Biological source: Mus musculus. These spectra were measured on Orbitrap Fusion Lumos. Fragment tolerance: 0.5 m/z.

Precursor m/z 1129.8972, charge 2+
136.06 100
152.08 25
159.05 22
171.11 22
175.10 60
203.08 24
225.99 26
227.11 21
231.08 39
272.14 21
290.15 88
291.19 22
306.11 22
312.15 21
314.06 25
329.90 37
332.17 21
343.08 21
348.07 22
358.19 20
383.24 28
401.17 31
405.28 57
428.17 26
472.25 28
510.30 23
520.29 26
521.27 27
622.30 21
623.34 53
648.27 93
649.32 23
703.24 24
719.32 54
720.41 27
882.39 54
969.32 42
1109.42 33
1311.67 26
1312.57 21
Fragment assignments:
| m/z | ion |
|---|---|
| 136.06 | imm. Y |
| 175.10 | y1 |
| 203.08 | a2 |
| 231.08 | b2 |
| 272.14 | y2-H2O |
| 290.15 | y2 |
| 314.06 | b3-H2O |
| 332.17 | b3 |
| 401.17 | b4-H2O |
| 405.28 | y3 |
| 472.25 | b5-H2O |
| 520.29 | y4 |
| 648.27 | y6 or b7 |
| 719.32 | y7 |
| 720.41 | y7 isotope |
| 882.39 | y8 |
| 969.32 | y9 |
| 1109.42 | y11-H3PO4 |
Proposed sequence: DDTSAASSDSDS[Phospho]ASYAGADDDR
Posterior probability: 60%
Other possibilities: DDTSAASSDS[Phospho]DSASYAGADDDR 15%; DDTSAAS[Phospho]SDSDSASYAGADDDR 5%; DDTS[Phospho]AASSDSDSASYAGADDDR 5%
From protein: NAC-alpha domain-containing protein 1 (Nacad, Q5SWP3); Residues: 459-480; Organism: Mus musculus; Observed mass: 2257.780 Da